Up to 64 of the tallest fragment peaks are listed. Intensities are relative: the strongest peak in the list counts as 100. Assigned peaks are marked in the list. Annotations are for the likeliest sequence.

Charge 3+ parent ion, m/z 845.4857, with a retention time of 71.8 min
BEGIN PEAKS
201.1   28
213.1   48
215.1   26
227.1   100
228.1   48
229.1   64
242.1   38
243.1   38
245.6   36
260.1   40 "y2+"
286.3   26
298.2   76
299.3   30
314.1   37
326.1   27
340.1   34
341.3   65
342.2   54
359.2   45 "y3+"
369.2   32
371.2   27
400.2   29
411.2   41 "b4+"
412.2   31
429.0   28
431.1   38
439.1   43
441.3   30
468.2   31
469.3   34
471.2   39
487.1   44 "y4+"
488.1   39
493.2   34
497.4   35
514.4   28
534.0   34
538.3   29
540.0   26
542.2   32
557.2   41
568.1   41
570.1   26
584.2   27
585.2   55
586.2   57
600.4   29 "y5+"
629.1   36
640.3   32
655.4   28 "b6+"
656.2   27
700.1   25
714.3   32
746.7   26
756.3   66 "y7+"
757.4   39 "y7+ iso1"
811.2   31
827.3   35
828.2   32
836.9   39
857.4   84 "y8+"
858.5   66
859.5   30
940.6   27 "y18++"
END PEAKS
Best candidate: AILLDEPTSALDPELVTGVLQVIK
P(correct): 0.90
Elemental formula: C115H196N26O37
Share of listed intensity explained: 18%
Neutral mass: 2533.435 Da
Order not shown by the fragments: A1-L4, D5-E6, P7-V16, G18-V19, I23-K24

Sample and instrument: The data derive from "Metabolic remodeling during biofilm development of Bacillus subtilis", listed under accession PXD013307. This sample is of Bacillus subtilis subsp. subtilis NCIB 3610 = ATCC 6051 = DSM 10 origin. Sample conditions: strain: NCIB 3610; material: pellicle biofilm cells; time: 28 h. The enzyme used for digestion was trypsin. Fragmentation was carried out by HCD. Fragment masses are of low resolution, good to about 0.5 m/z.